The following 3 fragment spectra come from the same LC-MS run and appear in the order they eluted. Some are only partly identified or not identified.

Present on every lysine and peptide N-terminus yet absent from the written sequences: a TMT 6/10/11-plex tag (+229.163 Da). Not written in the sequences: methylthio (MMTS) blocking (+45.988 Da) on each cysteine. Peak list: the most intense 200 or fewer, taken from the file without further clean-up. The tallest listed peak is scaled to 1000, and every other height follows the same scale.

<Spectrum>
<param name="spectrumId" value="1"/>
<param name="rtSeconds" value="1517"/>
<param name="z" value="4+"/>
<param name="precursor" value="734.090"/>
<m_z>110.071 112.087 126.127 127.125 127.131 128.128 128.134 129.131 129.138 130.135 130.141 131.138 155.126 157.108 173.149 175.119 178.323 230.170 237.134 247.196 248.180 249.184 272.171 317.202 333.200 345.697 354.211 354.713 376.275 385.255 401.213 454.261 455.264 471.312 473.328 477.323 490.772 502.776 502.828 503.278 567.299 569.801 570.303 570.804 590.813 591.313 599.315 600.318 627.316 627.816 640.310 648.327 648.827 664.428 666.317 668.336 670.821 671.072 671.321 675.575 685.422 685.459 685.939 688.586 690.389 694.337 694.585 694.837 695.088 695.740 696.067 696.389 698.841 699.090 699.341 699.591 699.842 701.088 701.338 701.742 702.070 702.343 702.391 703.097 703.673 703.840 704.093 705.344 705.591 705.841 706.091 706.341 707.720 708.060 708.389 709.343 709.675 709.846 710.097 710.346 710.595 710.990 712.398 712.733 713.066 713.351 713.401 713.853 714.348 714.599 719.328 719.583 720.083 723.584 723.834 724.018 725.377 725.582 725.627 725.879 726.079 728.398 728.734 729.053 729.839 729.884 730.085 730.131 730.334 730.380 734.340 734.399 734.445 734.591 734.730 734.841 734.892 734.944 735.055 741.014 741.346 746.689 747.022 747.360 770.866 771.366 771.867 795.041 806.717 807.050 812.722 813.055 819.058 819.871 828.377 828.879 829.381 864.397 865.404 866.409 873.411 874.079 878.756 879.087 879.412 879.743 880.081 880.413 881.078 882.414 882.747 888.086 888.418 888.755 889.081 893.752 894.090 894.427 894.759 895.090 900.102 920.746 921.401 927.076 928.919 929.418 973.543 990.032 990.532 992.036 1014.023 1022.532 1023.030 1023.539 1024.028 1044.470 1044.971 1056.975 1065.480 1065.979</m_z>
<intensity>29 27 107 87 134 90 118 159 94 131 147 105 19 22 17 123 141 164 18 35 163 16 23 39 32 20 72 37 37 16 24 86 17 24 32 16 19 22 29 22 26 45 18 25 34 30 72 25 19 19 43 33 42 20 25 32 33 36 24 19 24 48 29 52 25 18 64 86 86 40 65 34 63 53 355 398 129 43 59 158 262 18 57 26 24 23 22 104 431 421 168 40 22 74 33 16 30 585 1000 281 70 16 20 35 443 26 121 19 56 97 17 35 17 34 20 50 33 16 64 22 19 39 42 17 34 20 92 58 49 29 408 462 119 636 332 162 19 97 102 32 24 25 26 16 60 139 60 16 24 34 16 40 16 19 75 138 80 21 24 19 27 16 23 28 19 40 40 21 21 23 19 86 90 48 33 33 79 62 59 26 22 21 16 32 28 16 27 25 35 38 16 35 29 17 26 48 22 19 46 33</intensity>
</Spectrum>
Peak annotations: y12-H3PO4++ at 705.841, tag ion at 230.170, reporter at 129.131, reporter at 130.141, b12++ iso1 at 828.879, reporter at 127.131, reporter at 130.135, y1 at 175.119, reporter at 128.134, reporter at 126.127, reporter at 131.138, reporter at 129.138, prec-NH3++++ iso1 at 730.085, reporter at 128.128, reporter at 127.125, b2 at 454.261, b12++ iso2 at 829.381, b12++ at 828.377, b4++ at 354.211, y5 at 599.315, b11++ at 770.866, prec-NH3++++ iso2 at 730.334, b9-NH3++ at 640.310, b9++ at 648.827, y12-H3PO4++ iso1 at 706.341, b1 at 317.202, b4++ iso1 at 354.713, y10-H3PO4++ at 590.813, prec-NH3++++ at 729.839, y11-H3PO4++ at 648.327, y6-H3PO4 at 668.336, y10-H3PO4++ iso1 at 591.313, imm. H at 110.071, imm. R-NH3 at 112.087, b10++ at 713.351, b8++ at 567.299, y5 iso1 at 600.318, b4-NH3 at 690.389, y3 at 401.213, y1-H2O at 157.108, b7++ at 502.776, b7++ iso1 at 503.278, b4-NH3++ at 345.697, b10++ iso1 at 713.853, y8-H3PO4++ at 490.772, b12-NH3++ at 819.871, b2 iso1 at 455.264
Best candidate: SHPRPAEEYEDDAERRS[+79.9663]PTPER [very likely]

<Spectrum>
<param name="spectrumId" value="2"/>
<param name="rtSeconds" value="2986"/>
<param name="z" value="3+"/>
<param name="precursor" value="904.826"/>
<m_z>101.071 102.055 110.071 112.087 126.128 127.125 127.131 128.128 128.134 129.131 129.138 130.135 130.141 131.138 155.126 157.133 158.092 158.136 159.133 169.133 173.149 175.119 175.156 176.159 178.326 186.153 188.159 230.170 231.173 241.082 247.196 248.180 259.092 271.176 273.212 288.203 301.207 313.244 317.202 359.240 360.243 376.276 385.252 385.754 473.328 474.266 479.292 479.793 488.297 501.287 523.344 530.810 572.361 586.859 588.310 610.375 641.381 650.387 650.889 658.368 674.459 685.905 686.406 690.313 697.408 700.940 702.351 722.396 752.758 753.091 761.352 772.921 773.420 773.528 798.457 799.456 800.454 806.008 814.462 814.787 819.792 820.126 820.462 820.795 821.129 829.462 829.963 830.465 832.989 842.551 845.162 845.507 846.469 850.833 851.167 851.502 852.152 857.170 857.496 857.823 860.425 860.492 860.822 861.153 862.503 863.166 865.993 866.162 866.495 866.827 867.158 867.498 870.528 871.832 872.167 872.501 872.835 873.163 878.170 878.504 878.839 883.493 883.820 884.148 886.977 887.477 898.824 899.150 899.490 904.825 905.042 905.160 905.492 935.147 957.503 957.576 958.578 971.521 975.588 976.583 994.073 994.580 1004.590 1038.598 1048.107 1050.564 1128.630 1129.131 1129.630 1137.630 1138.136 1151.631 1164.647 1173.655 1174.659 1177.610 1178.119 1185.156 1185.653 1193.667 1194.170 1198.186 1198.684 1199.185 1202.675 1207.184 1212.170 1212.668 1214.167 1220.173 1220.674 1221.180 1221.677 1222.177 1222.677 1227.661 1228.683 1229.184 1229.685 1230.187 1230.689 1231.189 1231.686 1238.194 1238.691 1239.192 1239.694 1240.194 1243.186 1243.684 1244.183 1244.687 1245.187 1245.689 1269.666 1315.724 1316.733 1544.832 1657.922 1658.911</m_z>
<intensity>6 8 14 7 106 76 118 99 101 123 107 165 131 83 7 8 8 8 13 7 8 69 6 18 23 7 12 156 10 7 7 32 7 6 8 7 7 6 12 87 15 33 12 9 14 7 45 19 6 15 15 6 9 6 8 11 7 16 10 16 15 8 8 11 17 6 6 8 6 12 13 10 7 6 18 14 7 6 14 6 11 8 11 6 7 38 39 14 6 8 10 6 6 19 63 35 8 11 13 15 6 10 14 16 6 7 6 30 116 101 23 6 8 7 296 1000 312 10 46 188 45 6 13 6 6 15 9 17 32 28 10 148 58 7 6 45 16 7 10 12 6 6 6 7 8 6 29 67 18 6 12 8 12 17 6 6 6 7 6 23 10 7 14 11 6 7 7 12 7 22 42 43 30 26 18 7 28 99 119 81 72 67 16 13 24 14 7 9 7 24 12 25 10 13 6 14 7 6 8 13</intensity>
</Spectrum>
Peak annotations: prec-H3PO4+++ at 872.167, reporter at 130.135, tag ion at 230.170, reporter at 130.141, reporter at 129.131, reporter at 127.131, reporter at 129.138, reporter at 126.128, reporter at 128.134, reporter at 128.128, y3 at 359.240, reporter at 131.138, reporter at 127.125, y1 at 175.119, b15-H3PO4++ iso1 at 1129.131, b5-H3PO4 at 957.576, b5-H3PO4++ at 479.292, y13++ iso1 at 829.963, y13++ at 829.462, prec-NH3+++ iso1 at 899.490, b15-H3PO4++ at 1128.630, prec+++ at 904.825, y9 at 1244.687, b5-H3PO4++ iso1 at 479.793, b15-H3PO4++ iso2 at 1129.630, prec-NH3+++ at 899.150, y8 at 1173.655, b5-H3PO4 iso1 at 958.578, y10++ at 658.368, b8-H3PO4++ at 650.387, y3 iso1 at 360.243, b2 at 674.459, y10 at 1315.724, y13++ iso2 at 830.465, y9 iso1 at 1245.689, y13 iso1 at 1658.911, b1 at 317.202, b8-H3PO4++ iso1 at 650.889, y12++ at 772.921, tag ion iso1 at 231.173, prec-H2O+++ at 898.824, y1-NH3 at 158.092, y13 at 1657.922, b9-H3PO4++ at 685.905, b9-H3PO4++ iso1 at 686.406, b4-H3PO4 at 842.551, y11++ at 722.396, y5 at 588.310, y2 at 288.203, y4 at 474.266, y12++ iso1 at 773.420, imm. R-NH3 at 112.087, y10 iso1 at 1316.733, y9-NH3 at 1227.661, y12 at 1544.832, b15++ iso1 at 1178.119, y2-NH3 at 271.176, y8 iso1 at 1174.659, imm. Q at 101.071, y6 at 702.351, b15++ at 1177.610, b3 at 773.528, y14++ at 886.977
Best candidate: SKVS[+79.9663]DLTQAANKNNDALR [very likely]

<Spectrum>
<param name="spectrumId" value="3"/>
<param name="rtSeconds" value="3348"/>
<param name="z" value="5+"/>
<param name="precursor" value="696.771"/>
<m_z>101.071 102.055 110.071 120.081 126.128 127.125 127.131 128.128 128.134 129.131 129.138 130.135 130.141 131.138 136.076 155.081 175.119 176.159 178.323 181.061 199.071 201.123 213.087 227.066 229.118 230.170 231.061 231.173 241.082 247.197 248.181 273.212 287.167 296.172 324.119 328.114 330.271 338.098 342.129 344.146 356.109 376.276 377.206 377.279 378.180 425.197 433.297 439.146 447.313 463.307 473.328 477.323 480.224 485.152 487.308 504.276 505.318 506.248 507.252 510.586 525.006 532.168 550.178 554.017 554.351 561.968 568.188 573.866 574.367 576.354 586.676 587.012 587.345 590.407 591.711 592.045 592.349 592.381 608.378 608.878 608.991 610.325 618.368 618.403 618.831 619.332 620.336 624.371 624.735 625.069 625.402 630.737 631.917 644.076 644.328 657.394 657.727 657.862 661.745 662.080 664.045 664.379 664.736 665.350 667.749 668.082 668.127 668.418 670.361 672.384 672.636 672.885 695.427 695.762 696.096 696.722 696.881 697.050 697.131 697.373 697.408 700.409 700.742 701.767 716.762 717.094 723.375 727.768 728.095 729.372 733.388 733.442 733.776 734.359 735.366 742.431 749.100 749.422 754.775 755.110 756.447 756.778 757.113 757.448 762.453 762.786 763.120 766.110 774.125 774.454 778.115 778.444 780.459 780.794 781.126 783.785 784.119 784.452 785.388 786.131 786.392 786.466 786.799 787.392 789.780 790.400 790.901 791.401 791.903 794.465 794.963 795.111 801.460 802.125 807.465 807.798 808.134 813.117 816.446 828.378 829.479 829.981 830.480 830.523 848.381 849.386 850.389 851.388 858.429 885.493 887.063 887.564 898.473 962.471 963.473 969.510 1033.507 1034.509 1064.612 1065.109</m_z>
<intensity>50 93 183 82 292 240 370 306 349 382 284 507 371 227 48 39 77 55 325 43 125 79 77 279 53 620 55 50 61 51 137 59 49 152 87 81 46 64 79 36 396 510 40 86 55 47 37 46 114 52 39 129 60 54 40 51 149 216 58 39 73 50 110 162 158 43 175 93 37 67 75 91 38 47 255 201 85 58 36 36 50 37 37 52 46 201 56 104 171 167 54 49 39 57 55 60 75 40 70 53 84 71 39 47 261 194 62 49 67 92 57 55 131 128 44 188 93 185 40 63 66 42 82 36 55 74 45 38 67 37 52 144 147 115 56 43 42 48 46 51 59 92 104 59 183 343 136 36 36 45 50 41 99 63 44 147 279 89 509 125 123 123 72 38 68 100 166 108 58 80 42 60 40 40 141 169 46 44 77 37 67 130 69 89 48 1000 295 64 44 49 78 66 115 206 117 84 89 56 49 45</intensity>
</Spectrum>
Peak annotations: b5 at 849.386, tag ion at 230.170, y1 at 376.276, b5-CH4SO at 785.388, reporter at 130.135, reporter at 129.131, reporter at 130.141, reporter at 127.131, reporter at 128.134, reporter at 128.128, b5 iso1 at 850.389, reporter at 126.128, reporter at 129.138, reporter at 127.125, reporter at 131.138, b2 at 506.248, b6 at 962.471, b3 at 619.332, y2 at 505.318, b5-CH4SO iso1 at 786.392, b6 iso1 at 963.473, b4 at 734.359, b6-CH4SO at 898.473, y10+++ at 624.371, imm. E at 102.055, y6++ at 573.866, y9+++ iso1 at 587.012, b7 at 1033.507, y9-H3PO4++ at 830.523, y1 iso1 at 377.279, b7-CH4SO at 969.510, y12+++ iso1 at 700.742, y10-H3PO4++ at 887.063, y15+++ at 816.446, y9+++ at 586.676, y11+++ iso1 at 657.727, b4-CH4SO at 670.361, y10-H3PO4++ iso1 at 887.564, b5 iso2 at 851.388, y11+++ at 657.394, b2 iso1 at 507.252, b7 iso1 at 1034.509, b3 iso1 at 620.336, b4 iso1 at 735.366, y3 at 618.403, tag ion iso1 at 231.173, y13+++ at 749.422, y12+++ at 700.409, b1 at 377.206, y2-H2O at 487.308, y9+++ iso2 at 587.345, b5-CH4SO iso2 at 787.392, y6++ iso1 at 574.367, y7-H3PO4++ iso1 at 608.878, y7-H3PO4++ at 608.378, internal IDD at 344.146
Best candidate: M[+15.9949]EIDDLASNM[+15.9949]EVISKS[+79.9663]KGNLEK [toss-up]; else M[+15.9949]EIDDLASNM[+15.9949]EVIS[+79.9663]KSKGNLEK [toss-up]
Positional isomers that this scan does not fully resolve.

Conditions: Organism of origin: Mus musculus. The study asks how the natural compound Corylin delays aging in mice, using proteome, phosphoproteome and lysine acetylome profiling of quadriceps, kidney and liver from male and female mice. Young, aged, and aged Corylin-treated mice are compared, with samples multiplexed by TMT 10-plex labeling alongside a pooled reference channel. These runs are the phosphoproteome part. Tissue proteins extracted, trypsin digested, TMT 10-plex labeled and pooled; acetyl-lysine immunoaffinity enrichment, then TiO2 phosphopeptide enrichment of flow-through; 2D nanoLC-MS/MS on Dionex UltiMate 3000 with Orbitrap Fusion Lumos, MS2 quantification. Enzyme: trypsin. The measurements were made on Orbitrap Fusion Lumos.